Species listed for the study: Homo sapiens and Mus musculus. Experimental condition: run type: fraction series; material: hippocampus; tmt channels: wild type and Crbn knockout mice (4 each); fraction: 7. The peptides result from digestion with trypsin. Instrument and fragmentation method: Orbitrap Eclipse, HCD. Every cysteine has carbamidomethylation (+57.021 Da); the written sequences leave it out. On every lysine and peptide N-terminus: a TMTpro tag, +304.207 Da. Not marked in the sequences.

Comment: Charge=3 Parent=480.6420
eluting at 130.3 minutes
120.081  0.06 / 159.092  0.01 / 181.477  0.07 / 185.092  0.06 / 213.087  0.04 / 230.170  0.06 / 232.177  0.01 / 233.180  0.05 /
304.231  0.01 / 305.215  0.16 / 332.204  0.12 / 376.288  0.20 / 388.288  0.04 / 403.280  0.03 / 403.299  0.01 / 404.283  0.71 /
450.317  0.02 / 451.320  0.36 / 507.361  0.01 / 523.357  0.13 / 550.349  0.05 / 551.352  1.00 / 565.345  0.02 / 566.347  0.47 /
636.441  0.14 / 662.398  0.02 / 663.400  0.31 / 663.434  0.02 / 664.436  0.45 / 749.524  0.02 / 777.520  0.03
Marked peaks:
451.32: y1+
566.35: y2+
663.40: y3+
332.20: y3++
404.28: b1+
551.35: b2+
664.44: b3+
777.52: b4+
376.29: a1+
523.36: a2+
636.44: a3+
749.52: a4+
185.09: internal-PD-CO
213.09: internal-PD
120.08: immonium F
305.22: tag ion
First choice: VFLLPDK
Confidence: secure
Molecular formula: C57[13C]14H116N10[15N]4O16; Matched intensity: 91%; Stretches of unproven order: none